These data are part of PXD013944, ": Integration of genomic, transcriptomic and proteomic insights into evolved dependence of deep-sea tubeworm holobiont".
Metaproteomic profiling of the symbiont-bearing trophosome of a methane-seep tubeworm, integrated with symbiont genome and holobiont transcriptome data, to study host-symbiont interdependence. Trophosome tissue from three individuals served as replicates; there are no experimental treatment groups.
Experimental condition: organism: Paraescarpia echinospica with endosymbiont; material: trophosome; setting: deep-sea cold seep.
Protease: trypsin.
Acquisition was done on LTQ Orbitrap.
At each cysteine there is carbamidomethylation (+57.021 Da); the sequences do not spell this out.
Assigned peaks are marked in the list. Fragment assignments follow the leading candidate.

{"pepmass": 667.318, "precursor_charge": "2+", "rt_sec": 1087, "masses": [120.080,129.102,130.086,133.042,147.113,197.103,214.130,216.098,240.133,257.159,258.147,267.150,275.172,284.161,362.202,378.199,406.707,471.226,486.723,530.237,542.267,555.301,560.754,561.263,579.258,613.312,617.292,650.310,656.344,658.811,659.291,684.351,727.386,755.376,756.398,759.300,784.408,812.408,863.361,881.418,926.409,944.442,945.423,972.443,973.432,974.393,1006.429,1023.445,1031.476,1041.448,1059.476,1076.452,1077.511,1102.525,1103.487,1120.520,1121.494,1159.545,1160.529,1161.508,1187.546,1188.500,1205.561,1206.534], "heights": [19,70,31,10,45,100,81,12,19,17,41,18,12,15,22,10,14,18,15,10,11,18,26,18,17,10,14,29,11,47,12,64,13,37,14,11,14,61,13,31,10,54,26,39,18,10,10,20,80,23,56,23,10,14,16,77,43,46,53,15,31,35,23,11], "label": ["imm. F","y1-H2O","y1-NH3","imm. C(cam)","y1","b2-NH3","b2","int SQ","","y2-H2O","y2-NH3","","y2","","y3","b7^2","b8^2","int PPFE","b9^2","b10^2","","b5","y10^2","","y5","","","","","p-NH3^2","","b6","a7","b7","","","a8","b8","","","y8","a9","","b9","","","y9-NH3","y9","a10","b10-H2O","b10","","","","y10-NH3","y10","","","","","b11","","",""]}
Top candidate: GRPPFEAGCSQK (firm)
Calculated mass: 1332.6245 Da | Backbone bonds with an ion: 10 of 11 | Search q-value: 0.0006